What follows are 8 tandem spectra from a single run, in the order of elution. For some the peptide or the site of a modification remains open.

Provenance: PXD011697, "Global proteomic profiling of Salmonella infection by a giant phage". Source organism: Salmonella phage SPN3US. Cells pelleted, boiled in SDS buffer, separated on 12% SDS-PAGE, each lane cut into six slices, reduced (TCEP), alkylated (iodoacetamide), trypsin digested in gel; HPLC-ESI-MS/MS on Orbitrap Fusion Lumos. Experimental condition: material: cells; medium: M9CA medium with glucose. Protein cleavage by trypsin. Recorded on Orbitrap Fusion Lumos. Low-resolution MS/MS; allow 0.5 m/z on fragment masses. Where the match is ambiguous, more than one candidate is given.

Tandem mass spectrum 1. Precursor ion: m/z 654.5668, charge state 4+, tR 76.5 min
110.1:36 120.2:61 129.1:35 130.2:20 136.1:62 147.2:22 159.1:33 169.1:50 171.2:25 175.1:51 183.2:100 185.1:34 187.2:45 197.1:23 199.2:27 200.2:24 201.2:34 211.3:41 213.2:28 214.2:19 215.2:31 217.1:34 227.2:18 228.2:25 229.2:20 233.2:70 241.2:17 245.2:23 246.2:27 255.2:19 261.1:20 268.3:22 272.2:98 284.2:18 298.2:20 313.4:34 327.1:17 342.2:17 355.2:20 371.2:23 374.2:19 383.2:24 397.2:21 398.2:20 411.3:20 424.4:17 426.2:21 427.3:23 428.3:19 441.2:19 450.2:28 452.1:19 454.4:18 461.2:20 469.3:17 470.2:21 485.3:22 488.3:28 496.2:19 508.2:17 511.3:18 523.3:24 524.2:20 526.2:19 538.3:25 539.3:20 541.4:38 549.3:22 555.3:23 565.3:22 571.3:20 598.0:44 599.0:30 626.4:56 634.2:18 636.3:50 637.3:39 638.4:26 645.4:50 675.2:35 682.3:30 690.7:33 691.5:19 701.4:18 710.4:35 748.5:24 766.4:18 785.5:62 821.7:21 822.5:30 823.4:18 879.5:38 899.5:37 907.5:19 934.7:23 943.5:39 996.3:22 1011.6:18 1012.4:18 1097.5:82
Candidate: MIAEM(ox)HQDFDALNILRPDSEPR selected as M+1
Confidence: 0.65
Other contenders: M(ox)IAEMHQDFDALNILRPDSEPR selected as M+1 - 0.35
Annotation (top candidate): y2 at 272.2; imm. F at 120.2; y1 at 175.1; y16(2+) at 943.5; y15(2+) at 879.5; imm. H at 110.1; y17(3+) at 675.2; y3(2+) at 201.2; a2 at 217.1; y12(2+) at 690.7; y4 at 488.3; y13(2+) at 748.5; y3-18 at 383.2; b2 at 245.2; b4-18 at 427.3; y4-18 at 470.2; b3-18 at 298.2; b2-18 at 227.2

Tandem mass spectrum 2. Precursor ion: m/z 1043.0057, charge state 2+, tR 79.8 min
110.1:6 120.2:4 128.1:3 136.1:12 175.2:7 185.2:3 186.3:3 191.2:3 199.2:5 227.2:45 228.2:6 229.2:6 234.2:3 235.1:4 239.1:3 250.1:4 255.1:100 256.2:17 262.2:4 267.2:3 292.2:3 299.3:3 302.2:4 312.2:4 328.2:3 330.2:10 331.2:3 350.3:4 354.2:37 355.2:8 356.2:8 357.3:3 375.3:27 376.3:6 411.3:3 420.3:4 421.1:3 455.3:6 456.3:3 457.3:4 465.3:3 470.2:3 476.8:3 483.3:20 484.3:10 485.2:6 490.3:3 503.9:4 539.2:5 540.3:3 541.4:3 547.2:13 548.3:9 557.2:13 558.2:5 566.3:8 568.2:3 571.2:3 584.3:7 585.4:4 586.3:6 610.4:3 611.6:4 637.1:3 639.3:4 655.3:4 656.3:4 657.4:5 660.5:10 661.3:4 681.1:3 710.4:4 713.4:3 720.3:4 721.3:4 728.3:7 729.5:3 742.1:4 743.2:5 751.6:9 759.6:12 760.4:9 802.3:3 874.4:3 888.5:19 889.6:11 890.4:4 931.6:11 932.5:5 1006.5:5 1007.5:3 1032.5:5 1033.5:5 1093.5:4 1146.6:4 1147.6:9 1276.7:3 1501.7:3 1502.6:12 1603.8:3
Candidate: (+26)-VEVETPEENTGDVIGDLSR
Confidence: 0.90
Annotation: b2 at 255.1; a2 at 227.2; b3 at 354.2; y3 at 375.3; b4 at 483.3; y5 at 547.2; y7 at 759.6; y9 at 931.6; y6 at 660.5; y14(2+) at 751.6; b3 isotope at 355.2; b5-18 at 566.3; y1 at 175.2; b5 at 584.3; y3 isotope at 376.3; a4 at 455.3; y10 at 1032.5; y9 isotope at 932.5; y6 isotope at 661.3; y11 at 1146.6; y2 at 262.2; y14 at 1501.7; y4 at 490.3; b4-18 at 465.3

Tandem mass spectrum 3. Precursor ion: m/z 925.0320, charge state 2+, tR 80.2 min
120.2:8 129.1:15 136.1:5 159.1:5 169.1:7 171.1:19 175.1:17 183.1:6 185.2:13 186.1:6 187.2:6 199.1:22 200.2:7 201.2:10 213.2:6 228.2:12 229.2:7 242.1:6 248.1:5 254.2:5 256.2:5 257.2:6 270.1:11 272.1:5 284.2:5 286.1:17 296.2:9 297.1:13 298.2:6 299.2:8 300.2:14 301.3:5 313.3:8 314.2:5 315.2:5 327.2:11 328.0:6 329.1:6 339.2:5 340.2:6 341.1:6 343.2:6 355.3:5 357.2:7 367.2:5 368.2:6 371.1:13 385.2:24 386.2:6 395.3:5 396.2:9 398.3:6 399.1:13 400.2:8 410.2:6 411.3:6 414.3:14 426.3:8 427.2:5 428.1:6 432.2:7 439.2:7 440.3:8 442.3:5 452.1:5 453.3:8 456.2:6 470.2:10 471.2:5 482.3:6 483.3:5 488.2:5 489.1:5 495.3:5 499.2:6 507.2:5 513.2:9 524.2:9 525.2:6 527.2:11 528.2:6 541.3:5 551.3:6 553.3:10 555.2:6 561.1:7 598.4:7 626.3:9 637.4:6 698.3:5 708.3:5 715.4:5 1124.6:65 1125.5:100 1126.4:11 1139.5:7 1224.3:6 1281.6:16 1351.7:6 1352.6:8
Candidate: VVADIAGVPAQINIAE(me)VR
Confidence: 0.90
Annotation: y10 at 1124.6; b4 at 385.2; b2 at 199.1; a2 at 171.1; y1 at 175.1; y3-18 at 399.1; b3 at 270.1; a5 or y4-18 at 470.2; b7 at 626.3; a7 at 598.4; a4 at 357.2; y13 at 1351.7; a3 at 242.1; b4 isotope at 386.2; y2-17 at 257.2; b6-18 at 551.3; y2-18 at 256.2; y6-17 at 698.3; y6 at 715.4; a6 at 541.3; y4 at 488.2; b4-18 at 367.2

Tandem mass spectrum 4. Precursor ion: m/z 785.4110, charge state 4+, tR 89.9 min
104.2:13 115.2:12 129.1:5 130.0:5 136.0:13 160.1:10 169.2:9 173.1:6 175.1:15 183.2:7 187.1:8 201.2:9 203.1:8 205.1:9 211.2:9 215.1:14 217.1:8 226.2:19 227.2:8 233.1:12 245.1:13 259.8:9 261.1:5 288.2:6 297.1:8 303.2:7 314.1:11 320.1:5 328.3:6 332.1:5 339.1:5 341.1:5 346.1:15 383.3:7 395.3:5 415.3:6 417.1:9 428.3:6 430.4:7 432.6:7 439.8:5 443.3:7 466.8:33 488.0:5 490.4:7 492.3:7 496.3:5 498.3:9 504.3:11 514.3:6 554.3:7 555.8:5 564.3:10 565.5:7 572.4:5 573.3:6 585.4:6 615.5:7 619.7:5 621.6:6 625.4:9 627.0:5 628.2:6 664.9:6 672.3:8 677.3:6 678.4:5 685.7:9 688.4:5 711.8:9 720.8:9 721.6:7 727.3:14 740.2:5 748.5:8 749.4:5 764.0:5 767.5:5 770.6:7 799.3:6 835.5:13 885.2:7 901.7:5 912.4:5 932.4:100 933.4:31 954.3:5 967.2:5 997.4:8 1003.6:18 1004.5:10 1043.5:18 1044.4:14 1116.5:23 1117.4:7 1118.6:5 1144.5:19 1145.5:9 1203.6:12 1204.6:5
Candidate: MTLLRPESDTPQAMLSYSLAPSALFNKR selected as M+1
Confidence: 0.99
Organism: Salmonella phage
Annotation: y8 at 932.4; y8(2+) at 466.8; y8 isotope at 933.4; a10 or y10 at 1116.5; b10 at 1144.5; y9 at 1003.6; b9 at 1043.5; b3 at 346.1; y1 at 175.1; b9 isotope at 1044.4; y13(2+) at 727.3; b2-18 at 215.1; y7 at 835.5; imm. Y at 136.0; b2 at 233.1; y11 at 1203.6; y4 at 564.3; y9 isotope at 1004.5; b10 isotope at 1145.5; y3 at 417.1; b13(2+) at 720.8; a2 at 205.1; y6 at 748.5; b5 at 615.5; y2 at 303.2; y5 at 677.3; y5(2+) at 339.1; y6 isotope at 749.4

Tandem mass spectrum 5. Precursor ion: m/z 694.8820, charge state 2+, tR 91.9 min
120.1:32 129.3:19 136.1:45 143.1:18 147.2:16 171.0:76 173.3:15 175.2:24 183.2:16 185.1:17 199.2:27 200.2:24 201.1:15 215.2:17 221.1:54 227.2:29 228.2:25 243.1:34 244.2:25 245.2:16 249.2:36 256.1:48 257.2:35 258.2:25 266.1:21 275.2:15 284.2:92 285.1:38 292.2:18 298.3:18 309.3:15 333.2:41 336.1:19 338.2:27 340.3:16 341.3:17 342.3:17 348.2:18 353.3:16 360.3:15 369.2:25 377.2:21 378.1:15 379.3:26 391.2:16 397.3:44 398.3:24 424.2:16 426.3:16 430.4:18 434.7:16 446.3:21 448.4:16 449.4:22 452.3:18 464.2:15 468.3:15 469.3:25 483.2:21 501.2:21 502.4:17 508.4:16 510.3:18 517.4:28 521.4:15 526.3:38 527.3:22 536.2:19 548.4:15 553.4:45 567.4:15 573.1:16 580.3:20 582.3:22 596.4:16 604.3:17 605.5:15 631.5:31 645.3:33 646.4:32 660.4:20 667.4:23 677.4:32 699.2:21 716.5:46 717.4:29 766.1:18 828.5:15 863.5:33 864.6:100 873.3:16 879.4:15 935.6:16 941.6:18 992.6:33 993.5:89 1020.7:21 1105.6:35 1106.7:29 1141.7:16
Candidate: (ac)-AGIIEFAQALSAR
Confidence: 0.85
Other contenders: something unlisted - 0.15
Annotation: b3 at 284.2; b2 at 171.0; a3 at 256.1; y7 at 716.5; y10(2+) at 553.4; b4 at 397.3; y3 at 333.2; b5 at 526.3; y10 at 1105.6; y6 at 645.3; y8 at 863.5; y9 at 992.6; imm. F at 120.1; y10 isotope at 1106.7; y5 at 517.4; b4-18 at 379.3; a4 at 369.2; y1 at 175.2; b3-18 at 266.1; y4 at 446.3; a2 at 143.1; b5-18 at 508.4

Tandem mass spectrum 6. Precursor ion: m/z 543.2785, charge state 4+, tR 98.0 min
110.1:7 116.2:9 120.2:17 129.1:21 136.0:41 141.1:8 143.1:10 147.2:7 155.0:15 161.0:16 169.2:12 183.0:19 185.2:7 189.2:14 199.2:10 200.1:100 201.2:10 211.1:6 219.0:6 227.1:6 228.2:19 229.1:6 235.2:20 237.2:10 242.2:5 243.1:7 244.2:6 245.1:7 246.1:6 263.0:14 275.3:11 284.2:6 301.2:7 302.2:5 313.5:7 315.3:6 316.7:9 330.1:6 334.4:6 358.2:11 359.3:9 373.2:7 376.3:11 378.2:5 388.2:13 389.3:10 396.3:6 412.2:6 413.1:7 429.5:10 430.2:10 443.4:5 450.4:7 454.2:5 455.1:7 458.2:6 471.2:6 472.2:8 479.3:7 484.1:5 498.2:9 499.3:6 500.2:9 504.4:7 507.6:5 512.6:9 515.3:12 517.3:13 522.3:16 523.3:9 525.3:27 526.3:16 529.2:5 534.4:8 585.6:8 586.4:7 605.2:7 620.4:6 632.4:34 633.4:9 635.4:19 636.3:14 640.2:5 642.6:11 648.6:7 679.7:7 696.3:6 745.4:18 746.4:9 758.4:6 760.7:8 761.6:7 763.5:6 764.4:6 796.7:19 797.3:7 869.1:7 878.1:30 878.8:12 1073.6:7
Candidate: NISTYAM(diox)HFTNLLDELKK
Confidence: 0.85
Other contenders: something unlisted - 0.15
Organism: Salmonella phage
Annotation: a2 at 200.1; imm. Y at 136.0; y5 at 632.4; y14(2+) at 878.1; y1-18 at 129.1; y13(2+) at 796.7; b2 at 228.2; y6 at 745.4; imm. F at 120.2; y4 at 517.3; y3 or a4 at 388.2; y2 at 275.3; y6 isotope at 746.4; y5 isotope at 633.4; y1 at 147.2; imm. H at 110.1; y9 at 1073.6; b2-17 at 211.1; b3 at 315.3

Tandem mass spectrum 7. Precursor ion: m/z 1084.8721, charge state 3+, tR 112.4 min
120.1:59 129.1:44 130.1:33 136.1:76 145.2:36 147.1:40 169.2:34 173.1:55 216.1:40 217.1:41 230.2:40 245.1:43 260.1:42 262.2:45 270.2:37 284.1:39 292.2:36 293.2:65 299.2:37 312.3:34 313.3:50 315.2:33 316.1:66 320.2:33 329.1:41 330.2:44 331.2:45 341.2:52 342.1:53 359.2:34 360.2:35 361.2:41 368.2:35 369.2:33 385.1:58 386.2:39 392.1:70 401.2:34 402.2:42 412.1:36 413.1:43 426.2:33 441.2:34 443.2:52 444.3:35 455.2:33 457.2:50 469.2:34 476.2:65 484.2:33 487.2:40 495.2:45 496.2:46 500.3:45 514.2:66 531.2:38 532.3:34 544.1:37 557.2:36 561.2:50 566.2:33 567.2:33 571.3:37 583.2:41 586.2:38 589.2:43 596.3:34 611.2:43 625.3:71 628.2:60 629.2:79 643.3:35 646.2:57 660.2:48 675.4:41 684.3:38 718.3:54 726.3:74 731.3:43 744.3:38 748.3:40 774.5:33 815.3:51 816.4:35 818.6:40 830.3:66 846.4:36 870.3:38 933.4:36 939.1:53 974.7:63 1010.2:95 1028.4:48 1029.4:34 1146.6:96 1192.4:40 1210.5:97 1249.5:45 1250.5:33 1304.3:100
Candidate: TAGSSGANPFAC(cam)IAAGIASLWGPAH(cam)GGANEAALK
Confidence: 0.70
Other contenders: something unlisted - 0.30
Annotation: y26(2+) at 1304.3; y23(2+) at 1146.6; y21(2+) at 1010.2; y9 at 830.3; y20(2+) at 974.7; imm. F at 120.1; b8 at 646.2; b2 at 173.1; y19(2+) at 939.1; y13 at 1249.5; y3 at 331.2; y4 at 402.2; y2 at 260.1; y12 at 1192.4; b3 at 230.2; y1 at 147.1; y5 at 531.2; y13 isotope at 1250.5

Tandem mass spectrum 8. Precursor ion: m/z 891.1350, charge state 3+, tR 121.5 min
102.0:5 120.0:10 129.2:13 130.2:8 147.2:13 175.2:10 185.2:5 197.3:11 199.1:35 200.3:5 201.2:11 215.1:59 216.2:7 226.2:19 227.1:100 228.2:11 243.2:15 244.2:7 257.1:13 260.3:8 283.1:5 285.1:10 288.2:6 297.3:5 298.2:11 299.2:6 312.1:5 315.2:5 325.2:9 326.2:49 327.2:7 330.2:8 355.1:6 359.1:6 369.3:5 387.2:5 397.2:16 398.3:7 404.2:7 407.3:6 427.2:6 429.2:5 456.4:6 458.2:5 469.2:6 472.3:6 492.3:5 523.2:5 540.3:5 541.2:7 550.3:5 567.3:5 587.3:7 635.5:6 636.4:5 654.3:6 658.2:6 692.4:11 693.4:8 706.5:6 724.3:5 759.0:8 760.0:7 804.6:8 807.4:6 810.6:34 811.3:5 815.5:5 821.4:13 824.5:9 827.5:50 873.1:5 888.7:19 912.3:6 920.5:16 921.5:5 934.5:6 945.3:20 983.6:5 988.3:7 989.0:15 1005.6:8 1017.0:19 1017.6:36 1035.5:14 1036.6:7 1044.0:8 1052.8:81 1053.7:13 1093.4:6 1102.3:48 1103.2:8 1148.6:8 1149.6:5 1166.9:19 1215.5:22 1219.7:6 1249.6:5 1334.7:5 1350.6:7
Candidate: EIPQVAGSLEEALN(deam)ALDLDREFLK
Confidence: 0.90
Annotation: y19(2+) at 1052.8; a2 at 215.1; y20(2+) at 1102.3; y18(2+) at 1017.6; y22(2+) at 1215.5; y16(2+) at 945.3; y21(2+) at 1166.9; y15(2+) at 888.7; y7 at 920.5; y17(2+) at 989.0; b2 at 243.2; y8 at 1035.5; y1-18 at 129.2; y1 at 147.2; y5 at 692.4; imm. F at 120.0; y14(2+) at 824.5; y9 at 1148.6; y2 at 260.3; y8 isotope at 1036.6; y10 at 1219.7; y3 at 407.3; y6 at 807.4; y7 isotope at 921.5; y11 at 1334.7; a1 at 102.0; a3 at 312.1; y9 isotope at 1149.6; b5 at 567.3